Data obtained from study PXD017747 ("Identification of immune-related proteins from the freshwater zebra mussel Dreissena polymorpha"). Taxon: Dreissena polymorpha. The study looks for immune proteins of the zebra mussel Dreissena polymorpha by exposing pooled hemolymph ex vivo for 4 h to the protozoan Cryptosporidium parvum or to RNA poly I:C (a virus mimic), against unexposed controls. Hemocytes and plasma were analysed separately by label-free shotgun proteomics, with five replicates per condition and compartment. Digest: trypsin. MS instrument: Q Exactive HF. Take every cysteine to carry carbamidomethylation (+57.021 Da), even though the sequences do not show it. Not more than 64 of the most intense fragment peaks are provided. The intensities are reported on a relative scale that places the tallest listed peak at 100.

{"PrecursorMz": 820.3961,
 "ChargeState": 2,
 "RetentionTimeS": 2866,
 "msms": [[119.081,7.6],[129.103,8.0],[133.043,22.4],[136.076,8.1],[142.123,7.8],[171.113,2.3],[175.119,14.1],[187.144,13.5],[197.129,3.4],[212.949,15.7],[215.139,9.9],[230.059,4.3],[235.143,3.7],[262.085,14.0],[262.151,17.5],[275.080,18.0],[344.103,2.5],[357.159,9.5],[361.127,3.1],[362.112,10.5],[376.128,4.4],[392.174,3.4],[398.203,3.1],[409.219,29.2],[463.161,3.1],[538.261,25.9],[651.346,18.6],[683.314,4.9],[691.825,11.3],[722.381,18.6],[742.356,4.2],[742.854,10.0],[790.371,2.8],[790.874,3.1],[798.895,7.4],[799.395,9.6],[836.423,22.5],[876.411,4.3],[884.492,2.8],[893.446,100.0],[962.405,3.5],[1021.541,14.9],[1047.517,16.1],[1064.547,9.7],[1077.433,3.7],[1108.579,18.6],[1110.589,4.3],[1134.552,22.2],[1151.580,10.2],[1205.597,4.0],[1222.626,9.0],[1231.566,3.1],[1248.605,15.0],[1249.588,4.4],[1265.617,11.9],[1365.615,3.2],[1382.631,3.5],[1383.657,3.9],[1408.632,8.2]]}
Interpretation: no confident match